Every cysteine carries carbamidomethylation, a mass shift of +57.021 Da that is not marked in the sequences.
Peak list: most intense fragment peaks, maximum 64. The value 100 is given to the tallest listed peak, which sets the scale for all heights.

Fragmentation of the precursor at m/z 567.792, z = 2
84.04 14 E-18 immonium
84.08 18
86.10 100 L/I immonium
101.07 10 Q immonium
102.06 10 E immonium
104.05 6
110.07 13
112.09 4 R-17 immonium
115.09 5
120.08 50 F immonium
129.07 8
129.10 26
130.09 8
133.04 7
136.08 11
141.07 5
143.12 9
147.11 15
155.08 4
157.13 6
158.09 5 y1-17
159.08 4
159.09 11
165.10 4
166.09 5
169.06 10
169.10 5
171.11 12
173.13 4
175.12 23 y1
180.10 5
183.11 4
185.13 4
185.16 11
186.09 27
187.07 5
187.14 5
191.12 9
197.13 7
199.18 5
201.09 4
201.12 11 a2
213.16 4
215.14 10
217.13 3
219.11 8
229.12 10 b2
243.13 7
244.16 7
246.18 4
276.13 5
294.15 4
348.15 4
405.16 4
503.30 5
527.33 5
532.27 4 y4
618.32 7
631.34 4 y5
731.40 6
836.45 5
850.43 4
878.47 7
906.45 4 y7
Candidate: VEFQVIEDR
Confidence: 0.98
Molecular formula: C50H79N13O17; Share of listed intensity explained: 40%; Bonds covered: 4 of 8; Source protein: CSD domain-containing protein (PANT1444_LOCUS8356, A0A7S0EH47); Precursor neutral mass: 1133.569 Da; Stretches of unproven order: V1-E2, F3-Q4, I6-D8

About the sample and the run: Source species: Phaeocystis antarctica. The digestion used trypsin. Instrument | Q Exactive.